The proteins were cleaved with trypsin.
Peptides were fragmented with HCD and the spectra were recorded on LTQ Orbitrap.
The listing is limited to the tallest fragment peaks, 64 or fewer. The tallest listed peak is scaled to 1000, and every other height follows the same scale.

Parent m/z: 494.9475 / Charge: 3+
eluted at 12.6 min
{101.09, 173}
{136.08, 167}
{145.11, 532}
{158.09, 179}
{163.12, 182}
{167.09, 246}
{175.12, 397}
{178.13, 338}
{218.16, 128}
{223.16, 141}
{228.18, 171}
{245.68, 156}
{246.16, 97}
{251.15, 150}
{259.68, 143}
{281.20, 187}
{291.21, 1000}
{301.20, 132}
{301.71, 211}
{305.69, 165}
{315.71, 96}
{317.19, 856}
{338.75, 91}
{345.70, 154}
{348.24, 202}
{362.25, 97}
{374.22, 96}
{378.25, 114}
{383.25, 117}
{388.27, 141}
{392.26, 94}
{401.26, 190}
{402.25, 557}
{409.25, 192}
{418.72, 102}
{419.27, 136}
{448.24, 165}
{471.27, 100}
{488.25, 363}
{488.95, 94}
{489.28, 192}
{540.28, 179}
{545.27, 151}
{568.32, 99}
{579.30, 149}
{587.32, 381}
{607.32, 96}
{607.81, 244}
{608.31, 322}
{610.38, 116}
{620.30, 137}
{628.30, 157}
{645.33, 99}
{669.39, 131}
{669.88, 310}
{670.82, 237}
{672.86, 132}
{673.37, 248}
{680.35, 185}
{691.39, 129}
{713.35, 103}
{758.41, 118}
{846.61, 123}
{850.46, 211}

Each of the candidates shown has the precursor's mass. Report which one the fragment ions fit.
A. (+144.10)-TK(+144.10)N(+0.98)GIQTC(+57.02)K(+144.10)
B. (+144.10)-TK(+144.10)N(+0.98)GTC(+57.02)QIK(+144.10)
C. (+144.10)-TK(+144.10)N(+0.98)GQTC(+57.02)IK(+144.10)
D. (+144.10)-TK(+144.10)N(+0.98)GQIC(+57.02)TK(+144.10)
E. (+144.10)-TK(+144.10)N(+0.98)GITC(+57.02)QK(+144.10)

E
How many b and y ions does each candidate match? 8 for A, 7 for B, 7 for C, 7 for D and 10 for E.

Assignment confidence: 99%
Peak annotations: 291.21: y1, 317.19: b3(2+), 402.25: b5(2+), 145.11: intact tag, 850.46: y6, 401.26: y2-H2O, 680.35: y4, 345.70: b4(2+), 579.30: y3, 259.68: b2(2+), 419.27: y2, 218.16: a1, 246.16: b1